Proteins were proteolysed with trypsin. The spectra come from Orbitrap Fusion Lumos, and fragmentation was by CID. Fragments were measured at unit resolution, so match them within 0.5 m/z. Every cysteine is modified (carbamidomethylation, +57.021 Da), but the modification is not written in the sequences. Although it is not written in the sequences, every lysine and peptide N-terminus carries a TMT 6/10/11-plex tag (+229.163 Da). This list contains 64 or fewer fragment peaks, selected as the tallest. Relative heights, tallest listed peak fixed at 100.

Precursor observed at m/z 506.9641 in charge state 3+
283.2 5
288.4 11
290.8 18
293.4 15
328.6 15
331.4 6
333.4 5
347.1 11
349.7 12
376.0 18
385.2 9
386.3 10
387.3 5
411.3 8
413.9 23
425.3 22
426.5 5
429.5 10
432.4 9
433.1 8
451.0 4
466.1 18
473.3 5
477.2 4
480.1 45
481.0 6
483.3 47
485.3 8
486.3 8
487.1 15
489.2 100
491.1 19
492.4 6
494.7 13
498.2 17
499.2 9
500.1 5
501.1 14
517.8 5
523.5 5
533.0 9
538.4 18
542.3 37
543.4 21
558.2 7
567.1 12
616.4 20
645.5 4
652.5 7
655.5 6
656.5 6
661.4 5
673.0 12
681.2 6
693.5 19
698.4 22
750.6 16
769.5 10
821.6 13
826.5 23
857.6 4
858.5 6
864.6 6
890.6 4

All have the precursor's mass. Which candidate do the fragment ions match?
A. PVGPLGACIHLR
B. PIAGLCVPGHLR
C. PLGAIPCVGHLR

The answer is PVGPLGACIHLR, option A. Number of matched b and y ions: 15 for A, 5 for B and 6 for C.

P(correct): 99%
What each peak is: y2 = 288.4, y5++ = 349.7, b6++ = 376.0, y6++ = 385.2, b7++ = 411.3, y7++ = 413.9, y3 = 425.3, b3 = 483.3, parent-H2O+++ = 501.1, y4 = 538.4, b10++ = 616.4, b11++ = 673.0, b5 = 693.5, y5 = 698.4, b6 = 750.6, y6 = 769.5, b7 = 821.6, y7 = 826.5